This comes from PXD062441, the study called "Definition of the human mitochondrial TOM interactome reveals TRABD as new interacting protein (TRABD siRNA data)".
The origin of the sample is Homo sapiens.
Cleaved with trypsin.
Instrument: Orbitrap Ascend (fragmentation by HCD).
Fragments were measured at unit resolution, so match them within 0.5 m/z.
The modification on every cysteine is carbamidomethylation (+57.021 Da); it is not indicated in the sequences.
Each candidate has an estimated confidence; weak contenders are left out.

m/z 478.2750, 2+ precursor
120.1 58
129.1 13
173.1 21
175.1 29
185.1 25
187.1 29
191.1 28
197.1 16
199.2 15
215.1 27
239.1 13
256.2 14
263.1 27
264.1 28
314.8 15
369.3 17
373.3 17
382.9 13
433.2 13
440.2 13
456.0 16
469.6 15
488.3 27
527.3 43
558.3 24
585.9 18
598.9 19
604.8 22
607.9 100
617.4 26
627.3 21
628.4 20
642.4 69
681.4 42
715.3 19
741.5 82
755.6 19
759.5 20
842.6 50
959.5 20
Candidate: LTVDSAIAR(+10.01) (very strong)
Modifications: a heavy SILAC label on R9 | Molecular formula: C34[13C]6H72N8[15N]4O14 | Monoisotopic mass: 954.5374 Da | Precursor error: -2.0 ppm | Share of listed intensity explained: 40% | Bond coverage: 8 of 8 | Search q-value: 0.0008 | Organism: Homo sapiens | Residues the ladder does not order: none
Peaks accounted for: y1 185.1, a2 187.1, b2-H2O 197.1, b2 215.1, y2-NH3 239.1, y2 256.2, y5(2+) 264.1, y3 369.3, y4 440.2, precursor-H2O(2+) 469.6, y5 527.3, y6 642.4, y7 741.5, y8 842.6